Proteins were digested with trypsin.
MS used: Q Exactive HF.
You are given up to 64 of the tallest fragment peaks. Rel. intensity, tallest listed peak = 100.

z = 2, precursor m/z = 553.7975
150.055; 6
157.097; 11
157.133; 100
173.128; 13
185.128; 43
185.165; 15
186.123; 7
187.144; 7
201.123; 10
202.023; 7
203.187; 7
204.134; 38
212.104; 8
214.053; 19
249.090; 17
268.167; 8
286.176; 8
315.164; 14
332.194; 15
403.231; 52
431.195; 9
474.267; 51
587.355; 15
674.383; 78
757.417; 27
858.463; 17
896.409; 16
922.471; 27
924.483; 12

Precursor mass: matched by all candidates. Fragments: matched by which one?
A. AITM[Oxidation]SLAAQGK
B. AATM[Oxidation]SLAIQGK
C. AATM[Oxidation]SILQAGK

A
b and y ions matched to peaks: 9 for A, 2 for B and 2 for C.

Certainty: 99%
Identified fragments:
  157.13 a2
  173.13 internal-SL-CO
  185.13 b2
  186.12 y2-H2O
  201.12 internal-SL
  204.13 y2
  249.09 internal-TM[Oxidation]
  268.17 b3-H2O
  286.18 b3
  315.16 y3-NH3
  332.19 y3
  403.23 y4
  474.27 y5
  587.36 y6
  674.38 y7
  757.42 y8-CH4SO
  858.46 y9-CH4SO
  922.47 y9